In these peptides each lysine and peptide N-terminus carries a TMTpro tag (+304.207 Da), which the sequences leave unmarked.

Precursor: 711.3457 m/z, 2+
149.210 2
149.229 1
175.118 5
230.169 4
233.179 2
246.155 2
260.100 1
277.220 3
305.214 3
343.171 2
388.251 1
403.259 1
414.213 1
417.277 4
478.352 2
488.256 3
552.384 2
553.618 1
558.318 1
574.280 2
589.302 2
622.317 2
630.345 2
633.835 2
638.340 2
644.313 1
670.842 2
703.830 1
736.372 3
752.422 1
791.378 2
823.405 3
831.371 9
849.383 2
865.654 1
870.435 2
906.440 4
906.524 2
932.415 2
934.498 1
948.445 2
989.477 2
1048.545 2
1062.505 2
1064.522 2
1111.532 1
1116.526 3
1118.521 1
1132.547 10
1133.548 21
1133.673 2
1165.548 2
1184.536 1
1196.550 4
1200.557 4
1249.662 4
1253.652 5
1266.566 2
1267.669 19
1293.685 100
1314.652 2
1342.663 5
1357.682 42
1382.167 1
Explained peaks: 175.12 = y1, 246.16 = y2, 488.26 = y4, 589.30 = y5, 736.37 = y6, 823.41 = y7, 343.17 = y3-17, 906.44 = y8-64, 622.32 = b3-64, 870.44 = b5-64, 305.21 = tag ion
Top candidate: M(ox)M(ox)SFTQNAR, good, 90%
Modifications: oxidation on M1 and oxidation on M2 | Error: +0.3 ppm | Bond coverage: 6 of 8 | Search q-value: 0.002 | Taxon: Mus musculus | Neutral mass: 1420.677 Da

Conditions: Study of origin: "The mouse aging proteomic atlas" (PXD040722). Source species: Mus musculus. Sample details: strain: C57BL/6J; genotype: wild type; mixed in run: ages 6, 15, 24 and 30 months. Proteolysis was carried out with trypsin. Instrument: Orbitrap Fusion Lumos.